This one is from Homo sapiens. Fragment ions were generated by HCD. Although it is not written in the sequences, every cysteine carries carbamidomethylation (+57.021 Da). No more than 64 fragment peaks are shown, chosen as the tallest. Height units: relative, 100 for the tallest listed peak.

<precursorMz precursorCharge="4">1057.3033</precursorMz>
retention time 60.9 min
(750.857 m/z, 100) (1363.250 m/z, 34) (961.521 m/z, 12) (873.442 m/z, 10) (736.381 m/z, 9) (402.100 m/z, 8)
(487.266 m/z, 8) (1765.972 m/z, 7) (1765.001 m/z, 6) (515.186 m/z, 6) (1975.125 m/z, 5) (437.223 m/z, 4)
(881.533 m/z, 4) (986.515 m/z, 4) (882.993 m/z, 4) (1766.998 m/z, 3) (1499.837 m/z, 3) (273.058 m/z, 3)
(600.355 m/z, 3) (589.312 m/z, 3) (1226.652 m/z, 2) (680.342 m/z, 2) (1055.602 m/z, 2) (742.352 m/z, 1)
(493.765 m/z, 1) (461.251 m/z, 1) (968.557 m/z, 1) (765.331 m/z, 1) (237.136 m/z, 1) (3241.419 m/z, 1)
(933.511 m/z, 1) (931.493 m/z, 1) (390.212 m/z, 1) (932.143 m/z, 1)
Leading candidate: QESARIEDMRKRHVEVSQAPLPPAPAYLSSPLALPSQR via the M+1 peak (confidence 0.55); else Q(deam)ESARIEDMRKRHVEVSQAPLPPAPAYLSSPLALPSQR (confidence 0.20); else QESARIEDMRKRHVEVSQ(deam)APLPPAPAYLSSPLALPSQR (confidence 0.10)
Organism: Homo sapiens | Observed mass: 4225.184 Da (M+1 peak)
Peak assignments for the leading candidate: 390.212 is y3 | 487.266 is y4 | 600.355 is y5 | 881.533 is y8 | 882.993 is y17(2+) | 968.557 is y9 | 1055.602 is y10 | 1363.250 is y26(2+) | 1499.837 is y14 | 1765.001 is y17 | 1975.125 is y19